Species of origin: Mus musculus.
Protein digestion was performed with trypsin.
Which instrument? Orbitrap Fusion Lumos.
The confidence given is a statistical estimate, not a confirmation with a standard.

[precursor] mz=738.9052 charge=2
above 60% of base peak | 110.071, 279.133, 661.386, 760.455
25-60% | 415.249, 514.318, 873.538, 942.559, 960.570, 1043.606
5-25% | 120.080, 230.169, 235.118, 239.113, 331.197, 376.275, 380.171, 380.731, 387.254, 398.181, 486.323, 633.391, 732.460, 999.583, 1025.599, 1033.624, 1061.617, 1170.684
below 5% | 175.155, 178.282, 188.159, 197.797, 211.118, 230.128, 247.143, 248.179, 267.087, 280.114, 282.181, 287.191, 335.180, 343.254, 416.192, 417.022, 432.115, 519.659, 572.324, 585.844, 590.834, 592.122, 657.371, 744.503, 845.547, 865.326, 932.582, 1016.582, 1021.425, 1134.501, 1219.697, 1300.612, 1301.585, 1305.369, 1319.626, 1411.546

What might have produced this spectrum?
(tmt)-GQVFVLSTHPY (0.99)

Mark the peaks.
110.071 (imm H) | 120.080 (imm F) | 211.118 (int TH-CO) | 230.169 (intact tag) | 235.118 (int HP) | 239.113 (int TH) | 247.143 (int VF) | 279.133 (y2) | 287.191 (b1) | 387.254 (a2) | 398.181 (y3-H2O) | 415.249 (b2) | 416.192 (y3) | 486.323 (a3) | 514.318 (b3) | 590.834 (b9-H2O^2+) | 633.391 (a4) | 661.386 (b4) | 732.460 (a5) | 760.455 (b5) | 845.547 (a6) | 873.538 (b6) | 942.559 (b7-H2O) | 960.570 (b7) | 1033.624 (a8) | 1043.606 (b8-H2O) | 1061.617 (b8)

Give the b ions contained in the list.
b1, b2, b3, b4, b5, b6, b7 and b8.

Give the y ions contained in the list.
y2 and y3.

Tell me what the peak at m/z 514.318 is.
m/z 514.318 is assigned as b3, that is, the first 3 residues (GQV), charge 1+.